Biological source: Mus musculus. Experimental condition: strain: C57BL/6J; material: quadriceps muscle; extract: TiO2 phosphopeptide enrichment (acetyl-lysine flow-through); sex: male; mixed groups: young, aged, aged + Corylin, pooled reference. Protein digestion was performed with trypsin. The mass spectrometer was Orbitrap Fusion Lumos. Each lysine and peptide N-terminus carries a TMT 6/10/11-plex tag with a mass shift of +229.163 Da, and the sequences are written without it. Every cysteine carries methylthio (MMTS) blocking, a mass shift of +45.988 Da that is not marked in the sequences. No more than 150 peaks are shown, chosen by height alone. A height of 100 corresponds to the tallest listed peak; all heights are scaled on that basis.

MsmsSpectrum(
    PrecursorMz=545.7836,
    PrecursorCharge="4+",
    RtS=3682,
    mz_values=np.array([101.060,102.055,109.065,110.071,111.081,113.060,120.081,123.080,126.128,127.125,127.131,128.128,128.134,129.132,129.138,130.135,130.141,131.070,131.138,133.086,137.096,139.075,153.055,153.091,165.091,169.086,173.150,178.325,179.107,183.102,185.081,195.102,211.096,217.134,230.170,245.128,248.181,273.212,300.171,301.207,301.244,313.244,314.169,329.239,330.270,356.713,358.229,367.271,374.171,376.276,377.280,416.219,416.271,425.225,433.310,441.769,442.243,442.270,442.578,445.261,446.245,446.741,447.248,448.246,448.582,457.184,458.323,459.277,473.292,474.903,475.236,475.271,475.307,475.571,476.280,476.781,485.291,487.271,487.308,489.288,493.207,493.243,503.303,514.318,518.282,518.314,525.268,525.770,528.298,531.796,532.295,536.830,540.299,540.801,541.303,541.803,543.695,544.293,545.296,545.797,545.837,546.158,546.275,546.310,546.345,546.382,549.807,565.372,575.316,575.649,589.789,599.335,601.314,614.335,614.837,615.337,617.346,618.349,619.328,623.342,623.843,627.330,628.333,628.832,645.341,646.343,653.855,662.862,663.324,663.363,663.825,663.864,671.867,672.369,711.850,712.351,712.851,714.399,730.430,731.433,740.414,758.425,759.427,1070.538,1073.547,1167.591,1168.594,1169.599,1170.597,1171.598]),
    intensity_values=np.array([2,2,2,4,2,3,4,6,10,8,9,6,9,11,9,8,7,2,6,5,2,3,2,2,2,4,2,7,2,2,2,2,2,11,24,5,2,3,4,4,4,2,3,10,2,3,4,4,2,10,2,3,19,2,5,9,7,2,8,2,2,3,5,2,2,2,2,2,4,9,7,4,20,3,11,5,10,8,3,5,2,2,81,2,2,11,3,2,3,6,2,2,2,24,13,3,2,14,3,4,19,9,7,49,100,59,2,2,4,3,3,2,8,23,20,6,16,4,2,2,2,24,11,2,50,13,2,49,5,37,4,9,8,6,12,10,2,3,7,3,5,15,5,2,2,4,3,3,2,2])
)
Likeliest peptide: AGEGTLPFES(ph)CKK
Confidence in the match: high
Calculated monoisotopic mass: 2179.1027 Da
Explained intensity: 48%
Source protein: ATP-binding cassette sub-family C member 9 (Abcc9, P70170)
Organism: Mus musculus
Observed mass: 2179.105 Da
Order taken from the database: G4-T5
Fragment matches:
- b5, 645.341
- y7-98(2+), 662.862
- y7-98(2+) M+1, 663.363
- b5-18, 627.330
- cleaved tag, 230.170
- y5-98(2+), 540.801
- y6-98(2+), 614.335
- y6-98(2+) M+1, 614.837
- a5, 617.346
- b6, 758.425
- b5 M+1, 646.343
- y5-98(2+) M+1, 541.303
- y7(2+), 711.850
- internal PF-28, 217.134
- b5-18 M+1, 628.333
- y4-98(2+), 476.280
- tag reporter, 129.132
- y7(2+) M+1, 712.351
- y1, 376.276
- tag reporter, 126.128
- y7(3+), 474.903
- tag reporter, 129.138
- y7-98(2+) M+2, 663.864
- tag reporter, 128.134
- tag reporter, 127.131
- y3(2+), 441.769
- tag reporter, 127.125
- tag reporter, 130.135
- b3, 487.271
- a6, 730.430
- tag reporter, 130.141
- y7(3+) M+1, 475.236
- tag reporter, 128.128
- tag reporter, 131.138
- y6-98(2+) M+2, 615.337
- y6(2+), 663.324
- b6 M+1, 759.427
- y4-98(2+) M+1, 476.781
- internal PF, 245.128
- b6-18, 740.414
- imm(F), 120.081
- b2, 358.229
- y6(2+) M+1, 663.825
- a5 M+1, 618.349
- b1, 301.207
- y2(2+), 367.271
- a1, 273.212
- y4(2+), 525.268
- a6 M+1, 731.433
- y5-98(2+) M+2, 541.803
- y7(3+) M+2, 475.571
- y5(2+), 589.789
- y3(2+) M+1, 442.270
- a3, 459.277
- internal PFE, 374.171
- y4(2+) M+1, 525.770
- y7(2+) M+2, 712.851
- imm(E), 102.055
- y1 M+1, 377.280